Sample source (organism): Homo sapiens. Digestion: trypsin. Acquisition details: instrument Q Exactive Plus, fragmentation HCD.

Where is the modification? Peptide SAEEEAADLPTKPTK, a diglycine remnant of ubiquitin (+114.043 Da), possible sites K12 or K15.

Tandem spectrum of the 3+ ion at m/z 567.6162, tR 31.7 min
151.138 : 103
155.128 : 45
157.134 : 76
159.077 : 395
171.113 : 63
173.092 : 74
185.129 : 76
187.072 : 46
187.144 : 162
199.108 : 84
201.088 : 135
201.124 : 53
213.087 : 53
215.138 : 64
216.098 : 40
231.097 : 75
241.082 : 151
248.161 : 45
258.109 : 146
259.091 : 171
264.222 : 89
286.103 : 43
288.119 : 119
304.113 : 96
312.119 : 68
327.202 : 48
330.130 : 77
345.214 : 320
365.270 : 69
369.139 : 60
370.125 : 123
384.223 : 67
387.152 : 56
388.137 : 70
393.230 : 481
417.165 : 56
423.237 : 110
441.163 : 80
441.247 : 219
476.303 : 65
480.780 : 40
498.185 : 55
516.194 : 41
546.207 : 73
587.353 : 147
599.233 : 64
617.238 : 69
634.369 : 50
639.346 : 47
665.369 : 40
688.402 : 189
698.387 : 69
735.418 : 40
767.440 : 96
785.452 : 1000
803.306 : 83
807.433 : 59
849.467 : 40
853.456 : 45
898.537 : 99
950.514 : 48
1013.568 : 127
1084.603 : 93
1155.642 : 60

The site of modification is K12; the peptide is SAEEEAADLPTK(+114.04)PTK. The assignment to K12 agrees with y2 at 248.161 and y3 at 345.214, while the assignment to K15 does not.

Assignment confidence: 0.99
Matched peaks:
159.08	b2
171.11	PT-CO internal
173.09	AE-CO internal
187.07	AD internal
199.11	PT internal
201.09	AE internal
231.10	EE-CO internal
241.08	EE-H2O internal
248.16	y2
258.11	AAD internal
259.09	EE internal
288.12	b3
312.12	AEE-H2O internal
327.20	y3-H2O
330.13	AEE internal
345.21	y3
370.13	EEE-H2O internal
384.22	y6-H2O++
387.15	EAAD internal
388.14	EEE internal
393.23	y6++
417.17	b4
423.24	PTK(+114.04)-H2O internal
441.25	PTK(+114.04) internal
546.21	b5
587.35	y4
599.23	b6-H2O
617.24	b6
639.35	PTK(+114.04)PT internal
688.40	y5
767.44	y6-H2O
785.45	y6
803.31	b8
898.54	y7
1013.57	y8
1084.60	y9
1155.64	y10